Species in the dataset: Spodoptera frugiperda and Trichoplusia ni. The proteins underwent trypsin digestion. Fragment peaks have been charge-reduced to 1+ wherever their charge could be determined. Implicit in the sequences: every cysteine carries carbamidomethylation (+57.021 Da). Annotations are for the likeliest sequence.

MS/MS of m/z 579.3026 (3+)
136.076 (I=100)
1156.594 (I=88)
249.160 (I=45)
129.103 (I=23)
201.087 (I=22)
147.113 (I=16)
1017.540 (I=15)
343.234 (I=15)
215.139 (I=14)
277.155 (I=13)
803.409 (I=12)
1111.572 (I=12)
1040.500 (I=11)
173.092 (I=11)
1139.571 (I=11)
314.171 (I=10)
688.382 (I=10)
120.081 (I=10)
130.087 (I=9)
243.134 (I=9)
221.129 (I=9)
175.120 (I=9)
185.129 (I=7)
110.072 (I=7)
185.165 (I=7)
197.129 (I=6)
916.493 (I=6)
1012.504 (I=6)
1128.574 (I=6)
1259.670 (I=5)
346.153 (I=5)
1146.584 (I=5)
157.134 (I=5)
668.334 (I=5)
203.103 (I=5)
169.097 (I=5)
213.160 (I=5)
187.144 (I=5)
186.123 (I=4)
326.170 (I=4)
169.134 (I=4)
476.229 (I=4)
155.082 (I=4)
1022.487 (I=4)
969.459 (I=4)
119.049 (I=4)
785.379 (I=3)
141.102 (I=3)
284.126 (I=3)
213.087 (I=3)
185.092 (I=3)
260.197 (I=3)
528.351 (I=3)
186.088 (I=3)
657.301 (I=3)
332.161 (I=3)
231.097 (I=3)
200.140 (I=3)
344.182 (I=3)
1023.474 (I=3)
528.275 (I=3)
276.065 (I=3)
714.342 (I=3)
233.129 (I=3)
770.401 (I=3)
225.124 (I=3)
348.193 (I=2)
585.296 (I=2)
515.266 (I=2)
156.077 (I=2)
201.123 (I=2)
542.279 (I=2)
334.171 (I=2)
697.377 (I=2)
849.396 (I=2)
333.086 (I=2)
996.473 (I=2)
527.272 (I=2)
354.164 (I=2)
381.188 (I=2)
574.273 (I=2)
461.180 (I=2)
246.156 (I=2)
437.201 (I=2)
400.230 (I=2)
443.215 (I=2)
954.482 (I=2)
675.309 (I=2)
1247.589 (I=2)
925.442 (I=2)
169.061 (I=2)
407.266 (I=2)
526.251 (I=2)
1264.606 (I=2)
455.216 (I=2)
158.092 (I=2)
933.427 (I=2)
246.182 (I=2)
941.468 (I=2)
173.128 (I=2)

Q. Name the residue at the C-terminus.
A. Residue: lysine (K).

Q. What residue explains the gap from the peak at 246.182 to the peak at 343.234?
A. Here the gap is 97.052, a match for proline (P) with its residue mass of 97.053.

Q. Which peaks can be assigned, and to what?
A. 136.076 imm Y, 249.160 a2+, 129.103 y1-H2O+, 147.113 y1+, 1017.540 y9+, 343.234 y3+, 277.155 b2+, 803.409 y7+, 314.171 int. LAE, 688.382 y6+, 130.087 y1-NH3+, 916.493 y8+, 1128.574 y10-H2O+, 1259.670 y11+, 346.153 int. CGK, 1146.584 y10+, 326.170 int. LET-H2O, 528.351 y5+, 344.182 int. LET, 348.193 b3+, 333.086 int. DCG, 461.180 int. DCGK, 443.215 int. AELE, 246.182 y2+

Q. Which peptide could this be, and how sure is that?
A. YLAELETLDCGKPVK
P(correct): 99%

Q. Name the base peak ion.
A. The annotation at m/z 136.076 is imm Y, which stands for the immonium ion of tyrosine.